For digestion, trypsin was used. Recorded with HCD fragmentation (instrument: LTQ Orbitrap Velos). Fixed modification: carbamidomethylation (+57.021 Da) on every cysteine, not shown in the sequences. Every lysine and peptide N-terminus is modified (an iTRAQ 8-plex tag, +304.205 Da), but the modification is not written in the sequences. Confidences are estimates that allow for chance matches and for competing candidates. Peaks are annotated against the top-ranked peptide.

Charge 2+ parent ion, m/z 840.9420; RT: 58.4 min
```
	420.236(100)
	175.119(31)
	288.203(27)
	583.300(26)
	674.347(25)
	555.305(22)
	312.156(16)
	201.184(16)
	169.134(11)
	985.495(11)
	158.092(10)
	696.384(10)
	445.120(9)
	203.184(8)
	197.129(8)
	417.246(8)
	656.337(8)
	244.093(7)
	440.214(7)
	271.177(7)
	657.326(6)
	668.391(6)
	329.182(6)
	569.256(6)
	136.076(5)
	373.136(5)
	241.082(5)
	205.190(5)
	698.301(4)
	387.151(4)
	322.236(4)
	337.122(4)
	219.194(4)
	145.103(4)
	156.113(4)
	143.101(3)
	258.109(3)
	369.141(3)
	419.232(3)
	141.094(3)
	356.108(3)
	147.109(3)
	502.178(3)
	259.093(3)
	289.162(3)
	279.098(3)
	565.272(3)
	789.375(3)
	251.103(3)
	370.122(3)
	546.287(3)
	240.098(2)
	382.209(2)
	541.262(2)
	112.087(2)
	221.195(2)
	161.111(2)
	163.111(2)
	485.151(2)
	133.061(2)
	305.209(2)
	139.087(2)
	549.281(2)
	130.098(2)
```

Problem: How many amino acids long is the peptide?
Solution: Residues: 11.

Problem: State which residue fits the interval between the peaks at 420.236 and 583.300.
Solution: They sit 163.064 apart, and that matches tyrosine (Y) (residue mass 163.063).

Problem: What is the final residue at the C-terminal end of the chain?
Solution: Arginine, written R.

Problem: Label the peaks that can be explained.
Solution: 420.24 b1, 175.12 y1, 288.20 y2, 583.30 b2, 674.35 y5, 555.31 a2, 312.16 PVD internal, 169.13 PV-28 internal, 985.50 y8, 158.09 y1-17, 696.38 b3, 197.13 PV internal, 417.25 y3, 656.34 y5-18, 244.09 DQ internal, 440.21 PVDQ internal, 271.18 y2-17, 657.33 y5-17, 668.39 a3, 569.26 PVDQE internal, 136.08 Imm-Y, 373.14 DQE internal, 241.08 EE-18 internal, 698.30 PVDQEE internal, 387.15 QEE internal, 258.11 QE internal, 369.14 QEE-18 internal, 502.18 DQEE internal, 259.09 EE internal, 789.38 y6, 546.29 y4, 240.10 QE-18 internal, 112.09 Imm-R-17, 305.21 whole tag

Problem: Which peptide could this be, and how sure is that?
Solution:
1. DYIPVDQEELR (very high)

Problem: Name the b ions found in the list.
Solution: b1, b2 and b3.

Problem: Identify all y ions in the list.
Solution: y1, y2, y3, y4, y5, y6 and y8.

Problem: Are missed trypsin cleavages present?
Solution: No missed cleavages.